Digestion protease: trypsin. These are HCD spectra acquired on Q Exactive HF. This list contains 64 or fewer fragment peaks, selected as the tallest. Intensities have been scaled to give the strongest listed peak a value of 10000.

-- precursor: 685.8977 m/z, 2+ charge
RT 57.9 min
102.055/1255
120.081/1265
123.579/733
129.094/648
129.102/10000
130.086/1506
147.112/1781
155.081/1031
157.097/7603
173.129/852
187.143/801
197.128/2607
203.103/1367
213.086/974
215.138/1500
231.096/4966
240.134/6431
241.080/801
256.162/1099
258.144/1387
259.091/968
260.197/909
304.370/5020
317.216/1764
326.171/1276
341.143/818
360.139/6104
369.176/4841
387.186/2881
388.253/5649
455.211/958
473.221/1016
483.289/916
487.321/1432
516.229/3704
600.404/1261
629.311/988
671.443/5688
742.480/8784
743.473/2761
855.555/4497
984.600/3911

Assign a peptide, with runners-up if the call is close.
(carb)-LTEEIAALVAGIK, high

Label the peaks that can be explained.
m/z 147.11: y1
m/z 260.20: y2
m/z 317.22: y3
m/z 388.25: y4
m/z 487.32: y5
m/z 600.40: y6
m/z 671.44: y7
m/z 742.48: y8
m/z 855.56: y9
m/z 984.60: y10
m/z 157.10: b1
m/z 258.14: b2
m/z 387.19: b3
m/z 516.23: b4
m/z 629.31: b5
m/z 130.09: y1-NH3
m/z 240.13: b2-H2O
m/z 369.18: b3-H2O
m/z 129.10: a1
m/z 203.10: int. TE-CO
m/z 213.09: int. TE-H2O
m/z 231.10: int. TE
m/z 241.08: int. EE-H2O
m/z 256.16: int. IAA
m/z 259.09: int. EE
m/z 360.14: int. TEE
m/z 473.22: int. TEEI
m/z 102.06: immonium E

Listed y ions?
y1, y2, y3, y4, y5, y6, y7, y8, y9 and y10.

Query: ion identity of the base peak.
It is a1 at m/z 129.102: the first residue (L), charge 1+, minus CO.

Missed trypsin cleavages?
None present.